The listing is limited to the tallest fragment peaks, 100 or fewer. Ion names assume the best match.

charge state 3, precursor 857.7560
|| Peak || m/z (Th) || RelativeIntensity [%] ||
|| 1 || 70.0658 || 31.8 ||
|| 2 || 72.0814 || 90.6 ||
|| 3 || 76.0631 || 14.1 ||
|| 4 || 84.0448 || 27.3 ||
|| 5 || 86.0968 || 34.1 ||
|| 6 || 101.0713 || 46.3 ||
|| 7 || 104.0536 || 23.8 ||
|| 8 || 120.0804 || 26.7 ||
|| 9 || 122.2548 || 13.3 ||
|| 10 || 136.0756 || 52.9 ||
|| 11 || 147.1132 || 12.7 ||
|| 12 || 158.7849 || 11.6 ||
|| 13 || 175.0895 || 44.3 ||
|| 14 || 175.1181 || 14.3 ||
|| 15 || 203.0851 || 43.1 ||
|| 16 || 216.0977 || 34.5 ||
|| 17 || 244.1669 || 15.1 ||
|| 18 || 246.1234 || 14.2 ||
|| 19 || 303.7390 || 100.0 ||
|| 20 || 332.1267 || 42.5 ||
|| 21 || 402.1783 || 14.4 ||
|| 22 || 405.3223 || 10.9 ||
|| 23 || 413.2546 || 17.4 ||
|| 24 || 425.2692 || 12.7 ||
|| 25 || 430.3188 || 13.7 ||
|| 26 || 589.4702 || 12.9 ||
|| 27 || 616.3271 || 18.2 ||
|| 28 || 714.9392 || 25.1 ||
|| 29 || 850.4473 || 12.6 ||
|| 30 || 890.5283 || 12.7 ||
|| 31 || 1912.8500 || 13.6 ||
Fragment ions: y(1) = 175.1181, y(3) = 425.2692, b(2) = 203.0851, b(3) = 332.1267, a(2) = 175.0895, int TN = 216.0977, immonium P = 70.0658, immonium V = 72.0814, immonium E-H2O = 84.0448, immonium L/I = 86.0968, immonium M = 104.0536, immonium F = 120.0804
Candidate sequences:
1) MAEVDTTNVEPTFSVTPNVNHLR [60%]

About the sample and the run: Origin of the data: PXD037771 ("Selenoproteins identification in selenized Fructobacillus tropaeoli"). Origin (species): Fructobacillus tropaeoli. Sample details: strain: CRL 2034; material: cell-free extract; medium: MRSf; time: 24 h growth; extract: size-exclusion chromatography selenium peak fraction, trypsin digest. The peptides result from digestion with trypsin. Instrument: Q Exactive HF; fragmentation: HCD.